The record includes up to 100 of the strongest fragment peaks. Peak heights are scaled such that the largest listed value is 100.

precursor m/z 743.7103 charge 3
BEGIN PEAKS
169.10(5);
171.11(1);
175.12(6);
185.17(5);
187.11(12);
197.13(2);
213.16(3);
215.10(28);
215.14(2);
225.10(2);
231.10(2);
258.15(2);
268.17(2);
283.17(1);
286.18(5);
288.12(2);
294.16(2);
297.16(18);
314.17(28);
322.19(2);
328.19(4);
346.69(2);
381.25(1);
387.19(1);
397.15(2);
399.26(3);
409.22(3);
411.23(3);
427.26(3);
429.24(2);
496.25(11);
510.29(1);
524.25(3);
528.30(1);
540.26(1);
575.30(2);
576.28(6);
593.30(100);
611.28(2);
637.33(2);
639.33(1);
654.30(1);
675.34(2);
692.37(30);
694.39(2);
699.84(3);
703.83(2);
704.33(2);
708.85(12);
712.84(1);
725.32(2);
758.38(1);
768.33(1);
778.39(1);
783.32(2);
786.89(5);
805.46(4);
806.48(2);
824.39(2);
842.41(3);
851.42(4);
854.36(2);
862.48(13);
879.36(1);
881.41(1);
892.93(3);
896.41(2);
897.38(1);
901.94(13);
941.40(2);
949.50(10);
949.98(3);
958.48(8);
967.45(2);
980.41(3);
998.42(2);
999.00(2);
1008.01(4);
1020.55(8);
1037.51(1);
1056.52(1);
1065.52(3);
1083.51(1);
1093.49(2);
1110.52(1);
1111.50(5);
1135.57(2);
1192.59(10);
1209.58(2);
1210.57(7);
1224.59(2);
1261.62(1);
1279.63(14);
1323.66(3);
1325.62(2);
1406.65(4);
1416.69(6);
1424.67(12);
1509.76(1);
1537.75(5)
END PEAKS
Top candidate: VDVLTEGVHSGDASGIVPSSFR (almost certain, 99%)
Modifications: none; Calculated mass: 2228.1073 Da; Bond coverage: 21 of 21; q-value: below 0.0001; From protein: Peptidase, M20 (Glutamate carboxypeptidase) family (MXAN_0543, Q1DEW1); Taxon: Myxococcus xanthus; Order taken from the database: none
Annotation:
int GI 171.11
y1 175.12
int VL-CO 185.17
a2 187.11
int VP 197.13
int VL 213.16
b2 215.10
int LT 215.14
int HS 225.10
int TE 231.10
int SGI 258.15
a3 286.18
int TEG 288.12
int GVH 294.16
y5^2 297.16
b3 314.17
y2 322.19
int DVL 328.19
y6^2 346.69
int TEGV 387.19
int HSGD 397.15
a4 399.26
y3 409.22
b4 427.26
int DVLT 429.24
y4 496.25
b5-H2O 510.29
b5 528.30
y5-H2O 575.30
y5-NH3 576.28
y5 593.30
b6-H2O 639.33
y6 692.37
y14-H2O^2 699.84
b15-H2O^2 703.83
b15-H2O^2 M+1 704.33
y14^2 708.85
b15^2 712.84
y15^2 758.38
y16^2 786.89
y7 805.46
y17-H2O^2 842.41
y17^2 851.42
y8 862.48
y18-H2O^2 892.93
y18^2 901.94
y9 949.50
y19^2 958.48
y20-H2O^2 999.00
y20^2 1008.01
y10 1020.55
y21-H2O^2 1056.52
y21^2 1065.52
y11 1135.57
y12 1192.59
b12 1209.58
y13-H2O 1261.62
y13 1279.63
b15-H2O 1406.65
y14 1416.69
b15 1424.67
a16 1509.76
b16 1537.75

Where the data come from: Source species: Myxococcus xanthus DK 1622. Conditions of this sample: strain: DK1622 derivative. The sample was digested using trypsin. The instrument in this experiment was Q Exactive.